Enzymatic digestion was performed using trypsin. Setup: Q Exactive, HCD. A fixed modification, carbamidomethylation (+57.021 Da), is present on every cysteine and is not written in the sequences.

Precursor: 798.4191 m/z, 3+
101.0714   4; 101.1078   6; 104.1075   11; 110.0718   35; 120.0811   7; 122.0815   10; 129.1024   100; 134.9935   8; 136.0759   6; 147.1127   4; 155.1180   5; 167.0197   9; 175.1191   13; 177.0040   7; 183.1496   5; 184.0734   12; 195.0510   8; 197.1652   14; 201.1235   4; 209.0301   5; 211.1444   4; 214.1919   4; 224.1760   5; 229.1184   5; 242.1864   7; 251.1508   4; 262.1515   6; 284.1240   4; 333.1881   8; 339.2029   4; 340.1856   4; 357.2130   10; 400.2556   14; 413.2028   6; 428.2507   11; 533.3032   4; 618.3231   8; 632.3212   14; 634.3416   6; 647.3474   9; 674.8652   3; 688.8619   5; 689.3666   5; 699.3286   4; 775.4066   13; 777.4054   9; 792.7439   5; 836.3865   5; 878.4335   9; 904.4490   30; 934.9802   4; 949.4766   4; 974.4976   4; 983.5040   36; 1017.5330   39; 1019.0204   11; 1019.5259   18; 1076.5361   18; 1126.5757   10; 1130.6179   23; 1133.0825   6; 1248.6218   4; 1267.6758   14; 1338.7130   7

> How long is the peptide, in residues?
Number of residues: 22.

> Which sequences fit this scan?
1. KIDAPLSDSQAHLIEQNTVASR, very strong

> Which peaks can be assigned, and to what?
  175.12 y1
  262.15 y2
  333.19 y3
  533.30 y5
  647.35 y6
  775.41 y7
  904.45 y8
  1017.53 y9
  1130.62 y10
  1267.68 y11
  634.34 y11²⁺
  1338.71 y12
  777.41 y14²⁺
  878.43 y16²⁺
  934.98 y17²⁺
  983.50 y18²⁺
  1019.02 y19²⁺
  1076.54 y20²⁺
  1133.08 y21²⁺
  242.19 b2
  357.21 b3
  428.25 b4
  1126.58 b11
  632.32 b12²⁺
  688.86 b13²⁺
  974.50 y18-H2O²⁺
  224.18 b2-H2O
  339.20 b3-H2O
  340.19 b3-NH3
  101.11 a1
  214.19 a2
  400.26 a4
  792.74 prec-NH3³⁺
  183.15 internal-PL-CO
  201.12 internal-LS
  211.14 internal-PL
  229.12 internal-ID
  251.15 internal-HL
  284.12 internal-DAP
  413.20 internal-PLSD
  101.07 imm Q
  110.07 imm H
  689.37 b13²⁺ iso1
  1019.53 y19²⁺ iso1